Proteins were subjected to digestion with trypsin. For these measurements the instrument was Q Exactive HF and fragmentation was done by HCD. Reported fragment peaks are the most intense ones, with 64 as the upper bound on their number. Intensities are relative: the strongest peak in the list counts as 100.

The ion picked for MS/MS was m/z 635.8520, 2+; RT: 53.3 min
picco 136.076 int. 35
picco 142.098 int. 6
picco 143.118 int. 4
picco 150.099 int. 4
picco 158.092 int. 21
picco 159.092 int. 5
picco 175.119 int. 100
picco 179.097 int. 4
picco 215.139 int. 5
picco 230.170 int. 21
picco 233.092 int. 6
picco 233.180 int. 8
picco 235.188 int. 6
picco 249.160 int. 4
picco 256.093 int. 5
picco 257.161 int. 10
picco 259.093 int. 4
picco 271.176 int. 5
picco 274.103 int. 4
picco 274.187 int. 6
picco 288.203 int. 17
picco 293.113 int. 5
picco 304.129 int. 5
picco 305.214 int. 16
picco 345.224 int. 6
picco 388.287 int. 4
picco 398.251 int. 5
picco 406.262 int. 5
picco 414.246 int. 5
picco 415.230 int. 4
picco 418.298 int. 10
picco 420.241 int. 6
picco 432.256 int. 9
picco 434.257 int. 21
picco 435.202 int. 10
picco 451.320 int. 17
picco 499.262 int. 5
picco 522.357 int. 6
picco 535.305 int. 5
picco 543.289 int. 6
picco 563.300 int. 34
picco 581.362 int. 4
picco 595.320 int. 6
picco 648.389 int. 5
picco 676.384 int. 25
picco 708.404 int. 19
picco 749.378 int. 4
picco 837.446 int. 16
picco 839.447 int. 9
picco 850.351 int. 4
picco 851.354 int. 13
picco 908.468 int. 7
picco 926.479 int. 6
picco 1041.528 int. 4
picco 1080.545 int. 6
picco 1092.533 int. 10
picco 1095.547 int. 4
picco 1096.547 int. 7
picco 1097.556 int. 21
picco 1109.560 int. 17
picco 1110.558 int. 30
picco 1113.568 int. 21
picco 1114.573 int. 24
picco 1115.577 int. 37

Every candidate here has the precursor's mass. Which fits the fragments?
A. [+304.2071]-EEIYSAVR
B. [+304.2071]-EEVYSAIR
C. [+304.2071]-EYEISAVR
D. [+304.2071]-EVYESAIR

The answer is [+304.2071]-EEIYSAVR, option A. b and y ions that find a matching peak: 12 for A, 6 for B, 8 for C and 4 for D.

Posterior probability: 99%
Fragment annotation: 136.076 is imm. Y, 158.092 is y1-NH3+, 175.119 is y1+, 257.161 is y2-NH3+, 274.187 is y2+, 305.214 is whole tag, 345.224 is y3+, 406.262 is a1+, 414.246 is y4-H2O+, 415.230 is y4-NH3+, 432.256 is y4+, 434.257 is b1+, 535.305 is a2+, 563.300 is b2+, 595.320 is y5+, 648.389 is a3+, 676.384 is b3+, 708.404 is y6+, 837.446 is y7+, 839.447 is b4+, 908.468 is b5-H2O+, 926.479 is b5+